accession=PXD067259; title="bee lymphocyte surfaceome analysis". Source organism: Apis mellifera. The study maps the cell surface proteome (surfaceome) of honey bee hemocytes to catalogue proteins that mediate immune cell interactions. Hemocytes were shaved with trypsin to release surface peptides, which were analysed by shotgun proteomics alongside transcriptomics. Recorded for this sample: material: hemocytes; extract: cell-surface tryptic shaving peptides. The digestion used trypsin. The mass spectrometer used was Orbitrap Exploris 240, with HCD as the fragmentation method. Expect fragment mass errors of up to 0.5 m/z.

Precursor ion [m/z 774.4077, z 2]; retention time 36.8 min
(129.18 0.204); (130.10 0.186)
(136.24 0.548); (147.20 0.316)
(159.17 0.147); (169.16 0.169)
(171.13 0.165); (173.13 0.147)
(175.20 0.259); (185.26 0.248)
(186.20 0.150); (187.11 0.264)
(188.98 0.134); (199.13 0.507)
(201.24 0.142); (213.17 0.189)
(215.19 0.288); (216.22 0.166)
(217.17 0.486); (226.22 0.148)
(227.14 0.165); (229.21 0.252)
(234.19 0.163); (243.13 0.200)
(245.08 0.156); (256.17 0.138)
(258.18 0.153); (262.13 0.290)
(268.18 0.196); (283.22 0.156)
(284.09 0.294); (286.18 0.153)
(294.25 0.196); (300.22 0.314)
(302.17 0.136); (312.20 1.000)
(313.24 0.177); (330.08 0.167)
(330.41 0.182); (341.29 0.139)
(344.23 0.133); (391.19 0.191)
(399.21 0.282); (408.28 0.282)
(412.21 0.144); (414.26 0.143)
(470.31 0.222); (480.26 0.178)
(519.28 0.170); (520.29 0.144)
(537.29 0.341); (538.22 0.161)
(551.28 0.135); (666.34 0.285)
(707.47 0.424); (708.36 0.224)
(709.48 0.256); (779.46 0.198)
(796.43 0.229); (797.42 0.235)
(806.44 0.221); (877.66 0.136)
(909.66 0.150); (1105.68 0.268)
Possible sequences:
  DTLINNAVAVENFK 99%
Modified residues: none; Calculated monoisotopic mass: 1546.7991 Da; Error: +1.1 ppm; Explained intensity: 33%; Cleavages seen: 9 of 13; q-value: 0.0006; Cleavage: one end was not made by the enzyme
What each peak is: y1-H2O at 129.18, y1 at 147.20, b2-H2O at 199.13, b2 at 217.17, y2 at 294.25, a3 at 302.17, b3-H2O at 312.20, y3 at 408.28, y4 at 537.29, y4 isotope at 538.22, y6 at 707.47, y6 isotope at 708.36, y7 at 806.44, y8 at 877.66, y10 at 1105.68